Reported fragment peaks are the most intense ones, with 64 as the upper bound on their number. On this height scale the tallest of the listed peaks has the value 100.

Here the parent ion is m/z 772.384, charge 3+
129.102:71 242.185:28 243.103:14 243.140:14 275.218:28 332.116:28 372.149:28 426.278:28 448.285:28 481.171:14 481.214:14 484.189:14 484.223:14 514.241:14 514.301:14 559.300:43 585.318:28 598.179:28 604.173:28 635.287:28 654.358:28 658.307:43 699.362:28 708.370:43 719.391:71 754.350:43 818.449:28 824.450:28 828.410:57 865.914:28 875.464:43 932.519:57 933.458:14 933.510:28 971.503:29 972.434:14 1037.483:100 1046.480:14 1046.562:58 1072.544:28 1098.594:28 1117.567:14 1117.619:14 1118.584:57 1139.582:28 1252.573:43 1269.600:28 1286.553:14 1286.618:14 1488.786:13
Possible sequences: {"LKLDDNEPSGEANGGVSDEIKK": 0.90}
PTMs: none
Monoisotopic mass: 2314.1288 Da
Matched intensity: 48%
Precursor neutral mass: 2314.130 Da
Order taken from the database: L1-K2, L3-D5, P8-E11, S17-K22
Matched peaks:
y20²⁺: 1037.48
y1-H2O: 129.10
y6: 719.39
y10: 1046.56
b7: 828.41
y9: 932.52
y11²⁺: 559.30
b12-NH3: 1252.57
b2: 242.19
int(GEAN): 372.15
b5: 585.32
b6: 699.36
y7: 818.45
y17²⁺: 865.91
b12: 1269.60
y19-NH3²⁺: 972.43
y11: 1117.57
y13-NH3: 1286.62

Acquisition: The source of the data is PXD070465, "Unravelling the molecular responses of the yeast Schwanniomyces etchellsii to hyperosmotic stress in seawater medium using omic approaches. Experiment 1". Conditions of this sample: organism: Schwanniomyces etchellsii; strain: CECT 11406; material: yeast cells. Peptides were produced with trypsin as the protease. The mass spectrometer was TripleTOF 6600+.